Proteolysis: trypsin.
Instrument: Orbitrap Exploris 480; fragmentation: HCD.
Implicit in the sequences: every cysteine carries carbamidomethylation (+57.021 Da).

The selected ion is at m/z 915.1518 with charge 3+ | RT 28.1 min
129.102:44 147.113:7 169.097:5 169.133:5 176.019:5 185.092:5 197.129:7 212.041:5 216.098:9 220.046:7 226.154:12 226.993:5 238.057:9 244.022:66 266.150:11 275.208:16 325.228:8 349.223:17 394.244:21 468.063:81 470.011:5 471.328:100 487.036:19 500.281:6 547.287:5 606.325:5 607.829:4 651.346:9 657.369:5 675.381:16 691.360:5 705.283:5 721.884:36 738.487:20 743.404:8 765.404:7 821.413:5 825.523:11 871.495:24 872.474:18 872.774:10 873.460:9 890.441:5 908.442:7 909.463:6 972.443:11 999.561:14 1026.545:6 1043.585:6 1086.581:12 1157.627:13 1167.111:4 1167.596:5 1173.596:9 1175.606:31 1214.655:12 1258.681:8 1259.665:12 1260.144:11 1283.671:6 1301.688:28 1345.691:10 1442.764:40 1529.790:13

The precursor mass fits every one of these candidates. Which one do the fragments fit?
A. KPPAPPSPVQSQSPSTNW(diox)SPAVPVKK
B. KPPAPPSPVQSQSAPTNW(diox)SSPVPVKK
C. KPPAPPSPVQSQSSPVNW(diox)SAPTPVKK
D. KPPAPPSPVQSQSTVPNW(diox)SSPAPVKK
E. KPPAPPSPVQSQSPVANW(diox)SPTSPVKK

KPPAPPSPVQSQSPSTNW(diox)SPAVPVKK, listed as A. Tally of matched b and y ions: 26 for A, 20 for B, 21 for C, 20 for D and 21 for E.

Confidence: 90%
Matched peaks: 129.102 y1-H2O, 147.113 y1, 169.097 internal PA, 169.133 internal PV-CO, 185.092 internal PS, 197.129 internal PV, 216.098 internal QS, 226.154 b2, 266.150 internal PPA, 275.208 y2, 394.244 b4, 471.328 y4, 500.281 b10 2+, 547.287 internal PPAPPS, 606.325 internal PPSPVQ, 607.829 b12 2+, 651.346 b13 2+, 657.369 b7-H2O, 675.381 b7, 691.360 b14-NH3 2+, 705.283 internal PSTNW(diox)S, 721.884 y13 2+, 738.487 y7, 765.404 y14 2+, 825.523 y8, 871.495 b9, 909.463 precursor-NH3 3+, 999.561 b10, 1043.585 y9, 1086.581 b11, 1157.627 y10, 1175.606 y22 2+, 1214.655 b12, 1258.681 y11, 1259.665 y24 2+, 1283.671 b13-H2O, 1301.688 b13, 1345.691 y12, 1442.764 y13, 1529.790 y14